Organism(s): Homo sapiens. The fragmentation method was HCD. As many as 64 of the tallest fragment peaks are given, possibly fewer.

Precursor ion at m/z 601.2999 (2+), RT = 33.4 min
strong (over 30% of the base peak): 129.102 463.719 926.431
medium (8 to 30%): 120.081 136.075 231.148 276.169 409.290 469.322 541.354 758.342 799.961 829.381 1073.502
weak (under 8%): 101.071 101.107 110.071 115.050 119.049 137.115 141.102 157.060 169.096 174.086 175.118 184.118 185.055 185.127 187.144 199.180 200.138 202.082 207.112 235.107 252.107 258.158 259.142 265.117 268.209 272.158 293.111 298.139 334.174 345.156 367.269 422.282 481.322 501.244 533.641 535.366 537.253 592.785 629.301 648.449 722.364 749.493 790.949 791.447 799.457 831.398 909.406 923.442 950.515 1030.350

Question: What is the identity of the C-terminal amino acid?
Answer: R = arginine.

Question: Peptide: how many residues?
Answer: The peptide is 9 residues long.

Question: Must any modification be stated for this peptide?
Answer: No modifications to list.

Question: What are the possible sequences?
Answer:
1. KFPAEQYYR - 0.99

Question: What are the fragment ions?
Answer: {"y(1)": 175.118, "y(3)": 501.244, "y(4)": 629.301, "y(5)": 758.342, "y(6)": 829.381, "y(7)": 926.431, "y(7)++": 463.719, "y(8)": 1073.502, "y(8)++": 537.253, "b(2)": 276.169, "y(7)-NH3": 909.406, "b(2)-H2O": 258.158, "b(2)-NH3": 259.142, "a(1)": 101.107, "precursor-NH3++": 592.785, "internal PA-CO": 141.102, "internal PA": 169.096, "internal PAE": 298.139, "Imm-Q": 101.071, "Imm-F": 120.081, "Imm-Y": 136.075}

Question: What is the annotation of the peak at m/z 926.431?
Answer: The signal at m/z 926.431 corresponds to y(7), namely the last 7 residues (PAEQYYR), charge 1+.

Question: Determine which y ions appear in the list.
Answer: y1, y3, y4, y5, y6, y7 and y8.